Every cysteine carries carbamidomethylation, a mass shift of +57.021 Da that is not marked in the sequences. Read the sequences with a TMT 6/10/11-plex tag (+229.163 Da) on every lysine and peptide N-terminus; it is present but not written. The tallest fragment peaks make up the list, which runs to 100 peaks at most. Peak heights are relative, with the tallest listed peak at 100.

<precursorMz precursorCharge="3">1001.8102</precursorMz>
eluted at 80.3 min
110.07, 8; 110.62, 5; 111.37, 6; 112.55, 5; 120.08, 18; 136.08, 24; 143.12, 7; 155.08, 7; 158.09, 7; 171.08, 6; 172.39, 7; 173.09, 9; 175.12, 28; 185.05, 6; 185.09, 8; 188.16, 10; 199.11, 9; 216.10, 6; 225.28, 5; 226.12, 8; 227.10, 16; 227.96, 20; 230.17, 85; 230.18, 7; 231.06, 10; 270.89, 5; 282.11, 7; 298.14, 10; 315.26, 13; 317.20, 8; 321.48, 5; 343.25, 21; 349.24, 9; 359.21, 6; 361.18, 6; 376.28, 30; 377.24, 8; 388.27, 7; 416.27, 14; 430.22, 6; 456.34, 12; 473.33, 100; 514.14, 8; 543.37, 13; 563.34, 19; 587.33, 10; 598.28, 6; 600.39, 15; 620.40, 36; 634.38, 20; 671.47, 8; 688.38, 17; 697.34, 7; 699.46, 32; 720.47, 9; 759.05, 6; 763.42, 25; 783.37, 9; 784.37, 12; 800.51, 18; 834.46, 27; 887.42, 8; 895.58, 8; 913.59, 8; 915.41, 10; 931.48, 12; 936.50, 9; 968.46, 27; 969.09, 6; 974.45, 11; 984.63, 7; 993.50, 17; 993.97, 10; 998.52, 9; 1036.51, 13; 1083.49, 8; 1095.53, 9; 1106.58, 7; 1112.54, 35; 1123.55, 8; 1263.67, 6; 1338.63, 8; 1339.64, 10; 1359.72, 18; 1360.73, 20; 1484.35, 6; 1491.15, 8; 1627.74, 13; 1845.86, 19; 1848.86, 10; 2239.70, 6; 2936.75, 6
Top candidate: SVFAEAYDPEADDDDDGATAVFPK (highly likely, 90%)
Chemical formula: C127[13C]8H197N27[15N]2O48 | Calculated monoisotopic mass: 3002.4075 Da | Precursor mass error: +0.4 ppm | Explained intensity: 37% | Bond coverage: 10 of 23 | Source protein: cAMP-dependent protein kinase type II regulatory subunit (Pka-R2, P81900) | Position in protein: 84-107 | Observed mass: 3002.409 Da
Interpreted peaks: immonium F at 120.08, immonium Y at 136.08, tag ion at 230.17, internal PEA at 298.14, b1 at 317.20, y1 at 376.28, a2 at 388.27, b2 at 416.27, y2 at 473.33, b3 at 563.34, y3 at 620.40, b4 at 634.38, b5 at 763.42, b6 at 834.46, b8 at 1112.54

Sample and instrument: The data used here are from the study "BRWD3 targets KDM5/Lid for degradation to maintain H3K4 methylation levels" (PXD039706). The sample material stems from Drosophila melanogaster. 18-24 h embryos lysed in NP40 buffer; anti-HA magnetic bead IP; methanol/chloroform precipitation, trypsin digestion, TMT10plex labelling, pooled; MudPIT (C18/SCX) nanoLC-MS/MS with data-dependent HCD on Orbitrap. Sample conditions: material: embryos; time: 18-24 h after egg laying; extract: anti-HA immunoprecipitation; mixed conditions: BRWD3-HA IP and Oregon-R control IP, 3 replicates each. Proteins were subjected to digestion with trypsin. MS instrument: Orbitrap Fusion | fragmentation: HCD.